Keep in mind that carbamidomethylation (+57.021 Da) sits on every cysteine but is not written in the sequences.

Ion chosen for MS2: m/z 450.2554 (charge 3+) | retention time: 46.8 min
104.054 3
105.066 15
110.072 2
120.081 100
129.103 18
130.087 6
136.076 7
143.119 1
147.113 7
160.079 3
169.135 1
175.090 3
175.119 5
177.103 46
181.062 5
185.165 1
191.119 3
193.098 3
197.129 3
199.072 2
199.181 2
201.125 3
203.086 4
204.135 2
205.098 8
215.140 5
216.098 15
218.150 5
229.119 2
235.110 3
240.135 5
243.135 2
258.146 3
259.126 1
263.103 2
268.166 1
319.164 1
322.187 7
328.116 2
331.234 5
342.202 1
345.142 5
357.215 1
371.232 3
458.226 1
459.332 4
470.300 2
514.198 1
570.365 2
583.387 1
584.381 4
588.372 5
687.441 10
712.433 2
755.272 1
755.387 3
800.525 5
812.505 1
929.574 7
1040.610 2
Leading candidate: GFSQEIVEKLAK
Estimated probability: 0.99
Modifications: none
Elemental formula: C61H101N15O19
Precursor mass error: +3.4 ppm
Cleavages seen: 9 of 11
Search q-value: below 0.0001
Precursor neutral mass: 1347.744 Da
Order not shown by the fragments: G1-F2, S3-Q4
Peak assignments:
mz,ion
147.113,y1
218.150,y2
331.234,y3
459.332,y4
588.372,y5
687.441,y6
800.525,y7
929.574,y8
205.098,b2
129.103,y1-H2O
130.087,y1-NH3
201.125,y2-NH3
570.365,y5-H2O
1040.610,y9-NH3
177.103,a2
215.140,int. EI-CO
216.098,int. SQ
229.119,int. VE
235.110,int. FS
240.135,int. EK-H2O
243.135,int. EI
258.146,int. EK
342.202,int. EIV
345.142,int. SQE
357.215,int. VEK
371.232,int. EKL
458.226,int. SQEI
470.300,int. IVEK
120.081,imm. F

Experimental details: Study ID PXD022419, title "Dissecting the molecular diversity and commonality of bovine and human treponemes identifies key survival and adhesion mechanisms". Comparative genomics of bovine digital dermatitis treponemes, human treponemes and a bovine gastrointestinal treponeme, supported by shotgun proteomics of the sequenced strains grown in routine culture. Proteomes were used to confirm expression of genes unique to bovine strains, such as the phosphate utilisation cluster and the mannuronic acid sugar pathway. Sample conditions: material: cell pellet. The protease here was trypsin. The instrument used was Q Exactive.